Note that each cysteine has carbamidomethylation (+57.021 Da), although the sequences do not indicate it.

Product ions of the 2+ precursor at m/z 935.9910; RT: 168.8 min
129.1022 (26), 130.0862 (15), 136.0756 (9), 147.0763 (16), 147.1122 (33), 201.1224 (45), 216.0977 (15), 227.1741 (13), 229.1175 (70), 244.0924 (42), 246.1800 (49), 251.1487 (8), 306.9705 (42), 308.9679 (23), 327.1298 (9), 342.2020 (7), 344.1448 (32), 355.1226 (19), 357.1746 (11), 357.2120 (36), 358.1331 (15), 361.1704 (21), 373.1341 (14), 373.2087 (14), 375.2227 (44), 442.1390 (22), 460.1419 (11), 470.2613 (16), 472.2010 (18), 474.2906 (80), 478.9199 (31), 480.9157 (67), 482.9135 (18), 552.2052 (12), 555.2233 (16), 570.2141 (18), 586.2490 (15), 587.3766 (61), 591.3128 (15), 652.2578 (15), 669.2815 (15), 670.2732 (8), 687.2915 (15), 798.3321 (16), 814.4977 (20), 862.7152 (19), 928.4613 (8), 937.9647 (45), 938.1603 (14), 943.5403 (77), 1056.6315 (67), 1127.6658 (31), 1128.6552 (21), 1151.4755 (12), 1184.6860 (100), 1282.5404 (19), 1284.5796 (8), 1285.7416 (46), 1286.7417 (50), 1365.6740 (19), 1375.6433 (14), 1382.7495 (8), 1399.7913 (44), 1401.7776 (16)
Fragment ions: 129.1022 -> y(1)-18 | 130.0862 -> y(1)-17 | 147.1122 -> y(1) | 201.1224 -> a(2) | 216.0977 -> internal-NT | 227.1741 -> internal-II | 229.1175 -> b(2) | 244.0924 -> internal-DQ | 246.1800 -> y(2) | 342.2020 -> internal-IVE | 344.1448 -> b(3) | 355.1226 -> internal-EDQ-18 | 357.1746 -> internal-IEN | 357.2120 -> y(3)-18 | 358.1331 -> internal-DQN | 373.1341 -> internal-EDQ | 375.2227 -> y(3) | 470.2613 -> internal-IENI | 472.2010 -> b(4) | 474.2906 -> y(4) | 586.2490 -> b(5) | 587.3766 -> y(5) | 669.2815 -> b(6)-18 | 670.2732 -> b(6)-17 | 687.2915 -> b(6) | 798.3321 -> b(8)-17 | 814.4977 -> y(7) | 943.5403 -> y(8) | 1056.6315 -> y(9) | 1127.6658 -> y(10) | 1184.6860 -> y(11) | 1285.7416 -> y(12) | 1286.7417 -> y(12) M+1 | 1382.7495 -> y(13)-17 | 1399.7913 -> y(13)
Best match: VEDQNTGAIENIIVEVK [confident]
Mods: none | Molecular formula: C80H135N21O30 | Calculated mass: 1869.9684 Da | Mass error: -0.5 ppm | Matched intensity: 68% | From protein: Transcriptional repressor CTCF (CTCF, P49711) | Observed mass: 1869.967 Da

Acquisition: Species sampled: Homo sapiens. The sample: strain: K562; treatment: none (nuclear proteome); extract: nuclear extract, FASP digest; method: label-free, UPS2 spike-in. Tandem mass spectra were obtained by HCD.